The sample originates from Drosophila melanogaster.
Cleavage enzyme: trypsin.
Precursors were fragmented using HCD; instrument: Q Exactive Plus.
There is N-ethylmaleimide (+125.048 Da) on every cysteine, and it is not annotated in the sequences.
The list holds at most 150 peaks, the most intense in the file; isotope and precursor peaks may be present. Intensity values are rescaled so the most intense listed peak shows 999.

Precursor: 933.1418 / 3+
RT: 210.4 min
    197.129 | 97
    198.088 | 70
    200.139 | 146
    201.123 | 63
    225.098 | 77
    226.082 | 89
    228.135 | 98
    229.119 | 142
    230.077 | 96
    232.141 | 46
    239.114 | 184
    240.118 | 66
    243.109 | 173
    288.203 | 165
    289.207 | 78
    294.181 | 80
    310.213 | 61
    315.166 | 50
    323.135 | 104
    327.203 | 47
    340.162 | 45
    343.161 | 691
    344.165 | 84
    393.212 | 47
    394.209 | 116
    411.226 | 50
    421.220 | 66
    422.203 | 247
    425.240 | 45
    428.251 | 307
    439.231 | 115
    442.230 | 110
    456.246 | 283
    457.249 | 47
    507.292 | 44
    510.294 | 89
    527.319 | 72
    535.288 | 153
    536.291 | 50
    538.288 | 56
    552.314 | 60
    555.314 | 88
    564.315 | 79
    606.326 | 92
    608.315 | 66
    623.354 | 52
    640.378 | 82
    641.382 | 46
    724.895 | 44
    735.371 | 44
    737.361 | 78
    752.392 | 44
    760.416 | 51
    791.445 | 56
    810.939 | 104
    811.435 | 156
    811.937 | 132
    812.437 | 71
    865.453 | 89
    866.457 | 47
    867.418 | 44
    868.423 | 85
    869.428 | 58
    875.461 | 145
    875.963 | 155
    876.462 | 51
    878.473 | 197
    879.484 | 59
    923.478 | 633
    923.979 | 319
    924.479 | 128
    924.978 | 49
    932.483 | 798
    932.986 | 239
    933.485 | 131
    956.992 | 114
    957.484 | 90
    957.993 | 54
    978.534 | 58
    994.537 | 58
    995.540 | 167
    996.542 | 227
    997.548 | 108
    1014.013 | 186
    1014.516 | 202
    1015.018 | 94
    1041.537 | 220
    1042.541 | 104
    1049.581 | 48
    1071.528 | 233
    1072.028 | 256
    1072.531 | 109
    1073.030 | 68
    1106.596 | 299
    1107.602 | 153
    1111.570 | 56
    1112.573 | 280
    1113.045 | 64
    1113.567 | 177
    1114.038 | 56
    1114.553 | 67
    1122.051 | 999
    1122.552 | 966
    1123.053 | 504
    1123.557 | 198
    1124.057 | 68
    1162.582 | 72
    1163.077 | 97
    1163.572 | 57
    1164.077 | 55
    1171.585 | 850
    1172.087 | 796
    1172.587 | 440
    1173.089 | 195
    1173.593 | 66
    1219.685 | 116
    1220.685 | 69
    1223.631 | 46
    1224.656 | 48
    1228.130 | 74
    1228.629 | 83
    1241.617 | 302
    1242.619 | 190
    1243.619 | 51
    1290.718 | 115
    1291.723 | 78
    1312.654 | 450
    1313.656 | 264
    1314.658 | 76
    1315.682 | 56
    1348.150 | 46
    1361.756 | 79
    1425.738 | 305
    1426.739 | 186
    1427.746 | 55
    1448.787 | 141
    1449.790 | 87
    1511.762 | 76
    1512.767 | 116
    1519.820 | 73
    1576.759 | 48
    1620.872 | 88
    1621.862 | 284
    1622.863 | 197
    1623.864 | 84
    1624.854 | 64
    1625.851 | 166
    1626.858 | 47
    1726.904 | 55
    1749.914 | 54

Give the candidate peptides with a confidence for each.
LDNIVTDNYETASAAIGALKEYNVGR, 0.99

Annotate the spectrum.
internal-NI-CO at 200.139, a2 at 201.123, internal-NI at 228.135, b2 at 229.119, internal-DN at 230.077, y2 at 232.141, a3 at 315.166, internal-NIV at 327.203, b3 at 343.161, b3 M+1 at 344.165, a4 at 428.251, internal-DNIV at 442.230, b4 at 456.246, b4 M+1 at 457.249, a5 at 527.319, b5-NH3 at 538.288, b5 at 555.314, y5 at 608.315, y14++ at 724.895, y6 at 737.361, y15++ at 760.416, y16++ at 810.939, y16++ M+1 at 811.435, y16++ M+2 at 811.937, y16++ M+3 at 812.437, y7 at 865.453, y7 M+1 at 866.457, b8-H2O at 867.418, y17++ at 875.461, y17++ M+1 at 875.963, y17++ M+2 at 876.462, y18++ at 956.992, y8 at 978.534, y19++ at 1014.013, y19++ M+1 at 1014.516, y19++ M+2 at 1015.018, y9 at 1049.581, y20++ at 1071.528, y20++ M+1 at 1072.028, y20++ M+2 at 1072.531, y20++ M+3 at 1073.030, y10 at 1106.596, y10 M+1 at 1107.602, y21-H2O++ at 1113.045, y21++ at 1122.051, y21++ M+1 at 1122.552, y21++ M+2 at 1123.053, y21++ M+3 at 1123.557, y22-H2O++ at 1162.582, y22-H2O++ M+1 at 1163.077, y22-H2O++ M+2 at 1163.572, y22-H2O++ M+3 at 1164.077, y22++ at 1171.585, y22++ M+1 at 1172.087, y22++ M+2 at 1172.587, y22++ M+3 at 1173.089, y11 at 1219.685, y11 M+1 at 1220.685, y23++ at 1228.130, y23++ M+1 at 1228.629, y12 at 1290.718, y12 M+1 at 1291.723, y13 at 1361.756, y14 at 1448.787, y14 M+1 at 1449.790, y15 at 1519.820, y16 at 1620.872, y17 at 1749.914

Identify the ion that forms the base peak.
m/z 1122.051: y21++, the last 21 residues (TDNYETASAAIGALKEYNVGR), charge 2+.

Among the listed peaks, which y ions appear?
y2, y5, y6, y7, y8, y9, y10, y11, y12, y13, y14, y15, y16, y17, y18, y19, y20, y21, y22 and y23.